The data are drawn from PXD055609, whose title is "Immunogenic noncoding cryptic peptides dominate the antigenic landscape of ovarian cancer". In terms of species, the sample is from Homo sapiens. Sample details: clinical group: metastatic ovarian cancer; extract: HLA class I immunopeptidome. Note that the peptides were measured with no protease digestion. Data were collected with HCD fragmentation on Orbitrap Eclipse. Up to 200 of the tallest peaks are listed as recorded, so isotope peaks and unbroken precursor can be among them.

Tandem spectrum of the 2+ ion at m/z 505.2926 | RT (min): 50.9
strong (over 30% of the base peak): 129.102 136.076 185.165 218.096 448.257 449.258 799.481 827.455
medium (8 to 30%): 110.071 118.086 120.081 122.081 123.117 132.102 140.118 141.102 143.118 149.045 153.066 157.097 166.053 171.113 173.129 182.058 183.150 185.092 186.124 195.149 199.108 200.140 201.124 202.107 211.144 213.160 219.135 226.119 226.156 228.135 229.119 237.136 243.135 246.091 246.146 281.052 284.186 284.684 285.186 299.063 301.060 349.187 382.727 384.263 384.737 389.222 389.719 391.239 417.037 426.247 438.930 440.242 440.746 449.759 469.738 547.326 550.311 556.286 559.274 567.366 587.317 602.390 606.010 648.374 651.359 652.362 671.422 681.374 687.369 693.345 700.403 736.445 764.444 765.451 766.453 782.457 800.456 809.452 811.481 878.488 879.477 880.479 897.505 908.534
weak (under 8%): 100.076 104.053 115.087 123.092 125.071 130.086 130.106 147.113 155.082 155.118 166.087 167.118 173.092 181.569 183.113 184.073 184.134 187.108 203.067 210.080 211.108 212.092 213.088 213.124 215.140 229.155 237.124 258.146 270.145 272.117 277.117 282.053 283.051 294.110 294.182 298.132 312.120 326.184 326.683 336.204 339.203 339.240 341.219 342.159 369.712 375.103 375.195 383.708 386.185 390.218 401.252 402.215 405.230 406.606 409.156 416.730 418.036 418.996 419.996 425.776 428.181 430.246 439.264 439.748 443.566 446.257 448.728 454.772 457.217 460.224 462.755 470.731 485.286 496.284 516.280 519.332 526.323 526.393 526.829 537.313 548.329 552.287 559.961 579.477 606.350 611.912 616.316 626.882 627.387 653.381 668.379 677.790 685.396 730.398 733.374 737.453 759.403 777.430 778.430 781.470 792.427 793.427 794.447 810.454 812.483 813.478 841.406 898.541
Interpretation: TPARPQLNL - probable, 90%
Molecular formula: C44H76N14O13; Theoretical neutral mass: 1008.5716 Da; Precursor error: -1.0 ppm; Intensity explained: 12%; Protein match: Proline-rich protein 14 (PRR14, Q9BWN1); Residues: 451-459; Organism: Homo sapiens; Measured neutral mass: 1008.571 Da; Order taken from the database: P5-Q6
Interpreted peaks: 132.102 y1; 171.113 a2; 199.108 b2; 228.135 y2-18; 229.119 y2-17; 246.146 y2; 270.145 b3; 326.184 b6^2; 341.219 y3-18; 382.727 b7^2; 426.247 b4; 439.748 b8^2; 446.257 y8-17^2; 454.772 y8^2; 496.284 parent-18^2; 651.359 b6; 652.362 b6 iso1; 736.445 a7; 737.453 a7 iso1; 764.444 b7; 794.447 y7-17; 811.481 y7; 812.483 y7 iso1; 878.488 b8; 908.534 y8
Probably co-isolated: NMYGKVVTV/2 at m/z 505.77, with 118.086 y1; 219.135 y2; 246.091 b2; 409.156 b3; 602.390 y6; 693.345 b6; 765.451 y7